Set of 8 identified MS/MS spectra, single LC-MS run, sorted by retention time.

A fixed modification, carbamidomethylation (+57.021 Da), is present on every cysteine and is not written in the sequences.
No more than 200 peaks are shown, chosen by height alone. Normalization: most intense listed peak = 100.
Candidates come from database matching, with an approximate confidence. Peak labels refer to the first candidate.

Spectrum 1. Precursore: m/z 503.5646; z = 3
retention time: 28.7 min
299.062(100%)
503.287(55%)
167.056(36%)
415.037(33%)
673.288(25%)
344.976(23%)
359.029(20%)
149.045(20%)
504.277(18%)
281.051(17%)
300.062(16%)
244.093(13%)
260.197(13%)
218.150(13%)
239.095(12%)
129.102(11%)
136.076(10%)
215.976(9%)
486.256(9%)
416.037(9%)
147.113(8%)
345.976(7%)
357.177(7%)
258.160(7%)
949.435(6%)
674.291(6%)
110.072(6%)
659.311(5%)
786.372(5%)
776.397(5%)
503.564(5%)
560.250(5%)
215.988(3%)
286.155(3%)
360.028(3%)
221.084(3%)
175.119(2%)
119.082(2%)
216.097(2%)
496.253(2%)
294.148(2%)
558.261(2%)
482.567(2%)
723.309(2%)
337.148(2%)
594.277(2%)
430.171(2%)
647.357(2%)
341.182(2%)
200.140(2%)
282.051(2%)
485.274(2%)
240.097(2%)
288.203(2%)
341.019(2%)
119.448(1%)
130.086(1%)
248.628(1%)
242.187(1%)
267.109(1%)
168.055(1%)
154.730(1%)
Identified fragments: 673.288 [b6] | 129.102 [y1-18] | 136.076 [imm(Y)] | 147.113 [y1] | 949.435 [b8] | 674.291 [b6 M+1] | 110.072 [imm(H)] | 659.311 [y5-64] | 786.372 [b7] | 503.564 [precursor^3+] | 560.250 [y4] | 496.253 [y4-64] | 294.148 [y2] | 558.261 [b5] | 723.309 [y5] | 337.148 [b6^2+] | 130.086 [y1-17]
Assignment: TREGNDLYHEM(+15.99)K (very strong, 99%)

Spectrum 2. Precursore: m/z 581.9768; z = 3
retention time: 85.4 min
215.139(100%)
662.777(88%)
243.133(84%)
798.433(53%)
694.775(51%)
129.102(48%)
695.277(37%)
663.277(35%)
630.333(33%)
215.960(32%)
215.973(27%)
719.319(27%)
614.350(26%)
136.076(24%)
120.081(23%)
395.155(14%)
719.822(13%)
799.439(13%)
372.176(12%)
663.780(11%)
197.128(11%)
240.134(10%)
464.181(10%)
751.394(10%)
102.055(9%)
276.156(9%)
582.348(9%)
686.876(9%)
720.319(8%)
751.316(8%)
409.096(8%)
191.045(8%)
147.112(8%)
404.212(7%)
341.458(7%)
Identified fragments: 215.139 [a2] | 243.133 [b2] | 798.433 [y7] | 129.102 [y1-18] | 630.333 [y11^2+] | 614.350 [y5] | 120.081 [imm(F)] | 799.439 [y7 M+1] | 372.176 [b3] | 751.394 [y13^2+] | 102.055 [imm(E)] | 276.156 [y2] | 686.876 [y12^2+] | 147.112 [y1] | 404.212 [y3]
Assignment: LEEIGFEKPSPIQEK (very strong, 99%)

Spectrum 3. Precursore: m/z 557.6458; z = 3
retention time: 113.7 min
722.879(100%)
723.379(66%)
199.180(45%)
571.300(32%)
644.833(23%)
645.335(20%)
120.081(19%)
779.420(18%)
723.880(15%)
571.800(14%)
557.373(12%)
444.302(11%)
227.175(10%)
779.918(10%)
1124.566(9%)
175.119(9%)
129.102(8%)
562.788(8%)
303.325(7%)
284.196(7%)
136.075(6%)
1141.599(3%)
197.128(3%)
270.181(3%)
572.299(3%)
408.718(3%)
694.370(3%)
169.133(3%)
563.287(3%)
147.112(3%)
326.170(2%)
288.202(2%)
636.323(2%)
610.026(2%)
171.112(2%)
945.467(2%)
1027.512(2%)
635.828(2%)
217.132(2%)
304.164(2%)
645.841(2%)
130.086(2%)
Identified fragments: 722.879 [y12^2+] | 723.379 [y12^2+ M+1] | 199.180 [a2] | 571.300 [y9^2+] | 644.833 [y10^2+] | 645.335 [y10^2+ M+1] | 120.081 [imm(F)] | 779.420 [y13^2+] | 723.880 [y12^2+ M+2] | 571.800 [y9^2+ M+1] | 444.302 [y3] | 227.175 [b2] | 779.918 [y13^2+ M+1] | 1124.566 [y9-17] | 175.119 [y1] | 562.788 [y9-17^2+] | 284.196 [b3] | 1141.599 [y9] | 197.128 [int PV] | 270.181 [int IGV] | 572.299 [y9^2+ M+2] | 408.718 [y6^2+] | 694.370 [y11^2+] | 169.133 [int PV-28] | 563.287 [y9-17^2+ M+1] | 326.170 [int PVE] | 288.202 [y2] | 636.323 [y10-17^2+] | 171.112 [int IG] | 945.467 [y7] | 1027.512 [y8-17] | 635.828 [y10-18^2+] | 304.164 [int GVF] | 645.841 [y10^2+ M+2]
Assignment: IIGVFPVEEQDRIR (very strong, 99%)

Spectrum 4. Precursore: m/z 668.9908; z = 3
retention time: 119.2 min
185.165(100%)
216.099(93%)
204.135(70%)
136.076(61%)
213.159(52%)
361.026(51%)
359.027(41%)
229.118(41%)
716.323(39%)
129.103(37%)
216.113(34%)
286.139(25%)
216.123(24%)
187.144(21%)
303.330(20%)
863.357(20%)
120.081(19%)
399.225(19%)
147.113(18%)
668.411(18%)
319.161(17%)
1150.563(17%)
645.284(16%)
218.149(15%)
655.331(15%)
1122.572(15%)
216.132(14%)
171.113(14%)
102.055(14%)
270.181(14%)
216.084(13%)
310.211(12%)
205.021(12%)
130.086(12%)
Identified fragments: 185.165 [a2] | 216.099 [int TN] | 204.135 [y2] | 136.076 [imm(Y)] | 213.159 [b2] | 229.118 [int ID] | 716.323 [y6] | 129.103 [y1-18] | 286.139 [int GID] | 863.357 [y7] | 399.225 [int IGID] | 147.113 [y1] | 319.161 [y3] | 645.284 [y5] | 171.113 [int IG] | 270.181 [b3] | 130.086 [y1-17]
Assignment: VIGIDLGTTNSAM(+15.99)AYYDGK (strong, 90%)

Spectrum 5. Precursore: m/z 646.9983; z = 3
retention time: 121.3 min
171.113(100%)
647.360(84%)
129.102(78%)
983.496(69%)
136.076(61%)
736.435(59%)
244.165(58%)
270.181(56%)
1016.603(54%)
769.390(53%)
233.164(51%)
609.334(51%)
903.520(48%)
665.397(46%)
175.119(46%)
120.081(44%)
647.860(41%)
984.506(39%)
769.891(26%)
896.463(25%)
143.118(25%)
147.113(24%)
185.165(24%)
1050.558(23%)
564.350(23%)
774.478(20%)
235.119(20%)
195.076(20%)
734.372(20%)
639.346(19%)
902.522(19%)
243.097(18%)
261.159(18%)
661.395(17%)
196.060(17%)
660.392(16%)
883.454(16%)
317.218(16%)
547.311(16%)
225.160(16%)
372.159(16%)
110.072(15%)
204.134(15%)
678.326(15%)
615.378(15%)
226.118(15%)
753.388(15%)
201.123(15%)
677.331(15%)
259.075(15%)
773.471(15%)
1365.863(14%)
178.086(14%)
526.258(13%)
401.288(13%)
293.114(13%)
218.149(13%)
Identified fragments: 171.113 [b2] | 983.496 [y8] | 136.076 [imm(Y)] | 736.435 [y6] | 270.181 [b3] | 665.397 [y5] | 175.119 [y1] | 984.506 [y8 M+1] | 896.463 [y7] | 143.118 [a2] | 564.350 [y4] | 678.326 [y12^2+] | 226.118 [int GPA] | 401.288 [y3]
Assignment: VAVIGSGPAGM(+15.99)SCATYLLR (very strong, 99%)

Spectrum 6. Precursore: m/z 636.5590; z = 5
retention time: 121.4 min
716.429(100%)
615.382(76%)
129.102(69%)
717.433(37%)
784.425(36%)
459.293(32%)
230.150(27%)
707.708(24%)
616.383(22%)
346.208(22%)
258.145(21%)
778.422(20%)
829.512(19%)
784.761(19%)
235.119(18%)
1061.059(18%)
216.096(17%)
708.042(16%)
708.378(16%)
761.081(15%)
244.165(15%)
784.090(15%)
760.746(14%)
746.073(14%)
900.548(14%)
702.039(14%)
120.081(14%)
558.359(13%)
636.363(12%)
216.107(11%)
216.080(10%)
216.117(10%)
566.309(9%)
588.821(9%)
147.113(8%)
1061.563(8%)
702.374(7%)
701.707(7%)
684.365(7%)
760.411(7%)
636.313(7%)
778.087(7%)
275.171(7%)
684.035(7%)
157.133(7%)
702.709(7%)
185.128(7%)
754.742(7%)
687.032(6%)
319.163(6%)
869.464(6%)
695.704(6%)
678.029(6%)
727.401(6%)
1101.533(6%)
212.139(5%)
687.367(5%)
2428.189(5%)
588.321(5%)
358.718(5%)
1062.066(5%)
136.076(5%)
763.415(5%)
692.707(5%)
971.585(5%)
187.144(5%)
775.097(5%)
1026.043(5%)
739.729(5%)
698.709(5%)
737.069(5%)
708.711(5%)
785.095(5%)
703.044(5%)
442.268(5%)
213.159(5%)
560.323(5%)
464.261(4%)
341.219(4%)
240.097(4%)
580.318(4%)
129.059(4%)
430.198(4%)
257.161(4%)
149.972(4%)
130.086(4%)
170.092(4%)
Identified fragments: 716.429 [y7] | 615.382 [y6] | 129.102 [y1-18] | 717.433 [y7 M+1] | 784.425 [b23^3+ M+1] | 459.293 [y4] | 230.150 [b2] | 616.383 [y6 M+1] | 346.208 [y3] | 258.145 [y2-17] | 829.512 [y8] | 784.761 [b23^3+ M+2] | 235.119 [int PH] | 761.081 [b22^3+ M+2] | 784.090 [b23^3+] | 760.746 [b22^3+ M+1] | 900.548 [y9] | 558.359 [y5] | 147.113 [y1] | 760.411 [b22^3+] | 275.171 [y2] | 157.133 [int AI-28] | 185.128 [int AI] | 212.139 [b2-18] | 358.718 [y7^2+] | 971.585 [y10] | 785.095 [b23^3+ M+3] | 442.268 [y4-17] | 213.159 [int VL] | 464.261 [b4] | 341.219 [int GVLA] | 257.161 [y2-18] | 130.086 [y1-17]
Assignment: TKPHVNIGTIGHVDHGKTTLTAAITGVLAQK (strong, 90%)

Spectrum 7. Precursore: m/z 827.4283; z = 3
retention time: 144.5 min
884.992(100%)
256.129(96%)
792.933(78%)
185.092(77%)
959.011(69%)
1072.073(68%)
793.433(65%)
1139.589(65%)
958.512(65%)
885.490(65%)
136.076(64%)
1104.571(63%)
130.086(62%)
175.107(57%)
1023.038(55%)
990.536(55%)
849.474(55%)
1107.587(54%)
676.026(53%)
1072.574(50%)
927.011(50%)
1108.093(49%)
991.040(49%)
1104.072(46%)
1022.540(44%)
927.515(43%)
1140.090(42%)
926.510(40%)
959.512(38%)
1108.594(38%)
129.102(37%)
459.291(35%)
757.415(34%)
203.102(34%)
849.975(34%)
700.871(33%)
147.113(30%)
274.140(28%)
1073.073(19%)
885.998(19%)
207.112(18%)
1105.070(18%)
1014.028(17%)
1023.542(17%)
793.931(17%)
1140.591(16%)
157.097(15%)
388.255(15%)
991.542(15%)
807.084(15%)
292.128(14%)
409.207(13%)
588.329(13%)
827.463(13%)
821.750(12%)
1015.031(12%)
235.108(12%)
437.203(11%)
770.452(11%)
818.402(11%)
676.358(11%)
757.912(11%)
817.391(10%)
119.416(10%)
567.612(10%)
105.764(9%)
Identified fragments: 884.992 [y17^2+] | 256.129 [b3-18] | 792.933 [y15^2+] | 185.092 [b2-18] | 959.011 [y18^2+ M+1] | 1072.073 [y20-64^2+] | 793.433 [y15^2+ M+1] | 1139.589 [y21^2+] | 958.512 [y18^2+] | 885.490 [y17^2+ M+1] | 136.076 [imm(Y)] | 1104.571 [y20^2+ M+1] | 130.086 [y1-17] | 175.107 [a2] | 1023.038 [y19^2+ M+1] | 990.536 [y19-64^2+] | 849.474 [y16^2+] | 1107.587 [y21-64^2+] | 1072.574 [y20-64^2+ M+1] | 927.011 [y18-64^2+ M+1] | 1108.093 [y21-64^2+ M+1] | 991.040 [y19-64^2+ M+1] | 1104.072 [y20^2+] | 1022.540 [y19^2+] | 927.515 [y18-64^2+ M+2] | 1140.090 [y21^2+ M+1] | 926.510 [y18-64^2+] | 959.512 [y18^2+ M+2] | 1108.594 [y21-64^2+ M+2] | 129.102 [y1-18] | 459.291 [y5] | 757.415 [y14^2+] | 203.102 [b2] | 849.975 [y16^2+ M+1] | 700.871 [y13^2+] | 147.113 [y1] | 274.140 [b3] | 1073.073 [y20-64^2+ M+2] | 885.998 [y17^2+ M+2] | 207.112 [int AY-28] | 1105.070 [y20^2+ M+2] | 1014.028 [y19-17^2+] | 1023.542 [y19^2+ M+2] | 793.931 [y15^2+ M+2] | 1140.591 [y21^2+ M+2] | 388.255 [y4] | 991.542 [y19-64^2+ M+2] | 292.128 [int YQ] | 409.207 [a4] | 588.329 [y6] | 821.750 [precursor-17^3+] | 235.108 [int AY] | 437.203 [b4] | 757.912 [y14^2+ M+1]
Assignment: TTAYQM(+15.99)AIAIRDEVEALEAAGIK (very strong, 99%)

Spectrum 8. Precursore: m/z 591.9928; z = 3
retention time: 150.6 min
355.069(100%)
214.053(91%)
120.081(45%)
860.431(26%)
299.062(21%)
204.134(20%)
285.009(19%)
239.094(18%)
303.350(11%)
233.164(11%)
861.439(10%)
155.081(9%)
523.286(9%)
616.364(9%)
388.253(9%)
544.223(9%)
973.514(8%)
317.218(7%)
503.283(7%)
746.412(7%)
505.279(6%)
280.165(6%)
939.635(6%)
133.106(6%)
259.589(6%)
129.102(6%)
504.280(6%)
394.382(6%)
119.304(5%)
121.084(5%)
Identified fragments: 120.081 [imm(F)] | 860.431 [y8] | 204.134 [y2] | 861.439 [y8 M+1] | 155.081 [b2-18] | 523.286 [b6-18] | 616.364 [y6] | 388.253 [y4] | 973.514 [y9] | 317.218 [y3] | 503.283 [y5] | 129.102 [y1-18] | 121.084 [imm(F) M+1]
Assignment: ATAPSIIFIDEIDAIGK (strong, 90%)

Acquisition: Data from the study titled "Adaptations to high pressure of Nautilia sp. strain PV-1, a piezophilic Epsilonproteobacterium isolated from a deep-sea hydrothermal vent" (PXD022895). The sample analysed here came from Nautilia sp. PV-1. The study examines how hydrostatic pressure affects protein expression in a piezophilic, thermophilic, chemolithoautotrophic deep-sea vent bacterium. Cells were grown in a high-pressure continuous culture at high pressure (20 MPa) and low pressure, and in low-pressure batch culture, and compared by label-free spectral-counting proteomics with two biological and two technical replicates. Cells lysed in Laemmli buffer with sonication and urea, SDS-PAGE gel bands trypsin-digested, peptides desalted on a precolumn and separated on a 75 µm nano column; label-free spectral counting on Q Exactive HF with nanoelectrospray. Recorded for this sample: strain: PV-1; material: cells; genome: NZ_CP026530. The digest was prepared with trypsin. MS used: Q Exactive HF.